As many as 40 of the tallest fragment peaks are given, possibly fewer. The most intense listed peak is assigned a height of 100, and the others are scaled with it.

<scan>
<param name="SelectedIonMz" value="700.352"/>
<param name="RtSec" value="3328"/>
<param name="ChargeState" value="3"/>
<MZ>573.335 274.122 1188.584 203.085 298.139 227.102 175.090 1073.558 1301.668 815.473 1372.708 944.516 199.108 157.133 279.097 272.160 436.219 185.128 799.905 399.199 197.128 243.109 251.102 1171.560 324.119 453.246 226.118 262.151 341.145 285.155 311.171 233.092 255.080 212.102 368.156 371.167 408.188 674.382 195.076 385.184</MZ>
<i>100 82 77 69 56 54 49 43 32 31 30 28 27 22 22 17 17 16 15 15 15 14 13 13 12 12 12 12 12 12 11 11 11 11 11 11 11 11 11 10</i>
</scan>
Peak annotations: internal AL-CO 157.133, a(2)+ 175.090, internal AL 185.128, internal PE-CO 199.108, b(2)+ 203.085, internal NP 212.102, internal PE 227.102, b(3)+ 274.122, internal PEA 298.139, internal NPE 341.145, y(5)+ 573.335, y(14)++ 799.905, y(7)+ 815.473, y(8)+ 944.516, y(9)+ 1073.558, y(10)-NH3+ 1171.560, y(10)+ 1188.584, y(11)+ 1301.668, y(12)+ 1372.708
Hits:
1. MAALNPEAIDEENKPSTLR [99%]
PTMs: none; Molecular formula: C88H147N25O32S; Calculated mass: 2098.0365 Da; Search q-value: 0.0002; Source protein: Peptidyl-prolyl cis-trans isomerase (FPR3, P38911); Location: 35-53; Organism: Saccharomyces cerevisiae; Neutral mass: 2098.034 Da; Peptide ends: one end was not made by the enzyme; Order taken from the database: M1-A2, L4-N5, P6-E7, N13-K14, P15-R19

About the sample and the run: Sample source (organism): Saccharomyces cerevisiae. Proteins were subjected to digestion with trypsin. Analysis was carried out on Q Exactive HF.